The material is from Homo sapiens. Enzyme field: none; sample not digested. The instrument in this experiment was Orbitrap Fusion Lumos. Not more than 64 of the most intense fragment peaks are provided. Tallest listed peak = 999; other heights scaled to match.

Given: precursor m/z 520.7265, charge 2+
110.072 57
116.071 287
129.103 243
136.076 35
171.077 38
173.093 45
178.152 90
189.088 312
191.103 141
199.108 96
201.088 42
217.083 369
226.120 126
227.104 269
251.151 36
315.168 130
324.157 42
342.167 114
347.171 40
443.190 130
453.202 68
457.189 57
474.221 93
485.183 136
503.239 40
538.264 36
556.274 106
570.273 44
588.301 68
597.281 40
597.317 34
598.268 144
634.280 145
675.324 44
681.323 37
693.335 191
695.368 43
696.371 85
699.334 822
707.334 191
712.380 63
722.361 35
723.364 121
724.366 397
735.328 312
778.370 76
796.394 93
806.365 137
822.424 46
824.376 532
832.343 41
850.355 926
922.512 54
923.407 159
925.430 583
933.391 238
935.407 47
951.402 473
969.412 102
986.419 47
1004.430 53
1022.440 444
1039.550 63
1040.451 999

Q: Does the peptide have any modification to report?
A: The answer is no.

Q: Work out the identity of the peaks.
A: y2 +TA 191.103; y4 +HD 443.190; y5 +L 556.274; y6 +H 693.335; y6^2+ 347.171; y7 +M 824.376; b2 +SE 217.083; b4 +MH 485.183; b5 +L 598.268; b6 +H 735.328; b7 +D 850.355; b8 +T 951.402; y2-H2O 173.093; y5-H2O 538.264; y6-H2O 675.324; y7-H2O 806.365; y8-H2O 935.407; b7-H2O 832.343; b8-H2O 933.391; a2 189.088; a4 457.189; a5 570.273; a6 707.334; a8 923.407; p 1040.451; int HL 251.151; int HLHD 503.239; immonium H 110.072

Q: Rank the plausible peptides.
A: SEMHLHDTA
Reliability: almost certain, 99%
Further peaks fit a co-eluting peptide: KESEPQPEP (2+, m/z 520.75): y1 116.071; y3 342.167; b4 474.221; b6 699.334; b8 925.430